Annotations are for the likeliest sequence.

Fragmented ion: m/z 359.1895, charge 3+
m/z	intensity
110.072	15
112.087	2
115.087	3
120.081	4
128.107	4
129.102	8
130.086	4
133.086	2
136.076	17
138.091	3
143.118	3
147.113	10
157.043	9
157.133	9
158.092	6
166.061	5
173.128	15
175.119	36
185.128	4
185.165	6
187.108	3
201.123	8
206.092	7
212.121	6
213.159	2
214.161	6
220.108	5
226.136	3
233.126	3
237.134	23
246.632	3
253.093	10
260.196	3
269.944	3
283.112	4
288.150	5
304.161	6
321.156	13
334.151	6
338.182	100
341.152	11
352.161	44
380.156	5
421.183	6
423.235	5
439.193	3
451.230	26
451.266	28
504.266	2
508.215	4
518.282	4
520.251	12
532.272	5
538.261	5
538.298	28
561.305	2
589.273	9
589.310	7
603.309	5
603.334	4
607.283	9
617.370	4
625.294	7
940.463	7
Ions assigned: 175.119 -> y1 +R; 338.182 -> y2 +Y; 451.266 -> y3 +I; 226.136 -> y3++; 538.298 -> y4 +S; 237.134 -> b2 +VH; 352.161 -> b3 +D; 451.230 -> b4 +V; 538.261 -> b5 +S; 625.294 -> b6 +S; 158.092 -> y1-NH3; 321.156 -> y2-NH3; 304.161 -> y5-H2O++; 334.151 -> b3-H2O; 520.251 -> b5-H2O; 607.283 -> b6-H2O; 423.235 -> a4; 173.128 -> int. SI-CO; 187.108 -> int. VS; 201.123 -> int. SI; 253.093 -> int. HD; 439.193 -> int. HDVS; 110.072 -> H immonium; 112.087 -> R-NH3 immonium; 136.076 -> Y immonium
Possible peptides:
#1 VHDVSSIYR | 0.99
PTMs: none
Formula: C47H74N14O15
Mass error: +0.8 ppm
Explained intensity: 68%
Bonds covered: 7 of 8
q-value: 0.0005
Residues the ladder does not order: V1-H2

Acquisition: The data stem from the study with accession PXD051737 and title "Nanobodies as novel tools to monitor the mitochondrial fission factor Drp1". Derived from Homo sapiens. Conditions of this sample: strain: U2OS; material: cell lysate pull-down (bound fraction); extract: nanotrap immunoprecipitation. Digestion enzyme: trypsin. The peptides were measured on Q Exactive HF. These are deconvoluted peaks, so an ion of higher charge, the precursor included, can appear at its 1+ m/z.